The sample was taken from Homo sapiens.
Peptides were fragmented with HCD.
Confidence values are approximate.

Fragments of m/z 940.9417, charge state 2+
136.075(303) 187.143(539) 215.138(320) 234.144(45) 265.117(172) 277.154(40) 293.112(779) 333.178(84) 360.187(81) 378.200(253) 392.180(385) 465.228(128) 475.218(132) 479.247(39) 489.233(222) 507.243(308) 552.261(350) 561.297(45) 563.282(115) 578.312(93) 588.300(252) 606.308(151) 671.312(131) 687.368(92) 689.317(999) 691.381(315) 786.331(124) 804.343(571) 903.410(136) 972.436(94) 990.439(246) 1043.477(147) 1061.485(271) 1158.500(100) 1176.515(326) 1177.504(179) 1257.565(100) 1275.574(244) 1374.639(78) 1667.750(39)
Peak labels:
- y2, 234.144
- y5, 465.228
- y6, 552.261
- y7, 689.317
- y8, 804.343
- y9, 903.410
- y10, 990.439
- y11, 1061.485
- y12, 1176.515
- y13, 1275.574
- y14, 1374.639
- b2, 215.138
- b3, 378.200
- b4, 507.243
- b5, 606.308
- y7-18, 671.312
- y8-18, 786.331
- y10-18, 972.436
- y11-18, 1043.477
- y12-18, 1158.500
- y13-18, 1257.565
- b3-18, 360.187
- b4-18, 489.233
- b5-18, 588.300
- b6-18, 687.368
- a2, 187.143
- a4, 479.247
- a5, 578.312
- internal YE-28, 265.117
- internal IY, 277.154
- internal YE, 293.112
- internal YEV, 392.180
- Imm-Y, 136.075
First choice: TIYEVVDASVN(deam)HSSGSSK
Reliability: very strong
Modified residues: deamidation on N11
Calculated mass: 1879.8800 Da
Error: -5.9 ppm
Intensity explained: 90%
Cleavages seen: 13 of 17
From protein: Protein naked cuticle homolog 2 (NKD2, Q969F2)
Location: 150-167
Species: Homo sapiens
Observed mass: 1879.869 Da
Residues the ladder does not order: T1-I2, S14-S16, S17-K18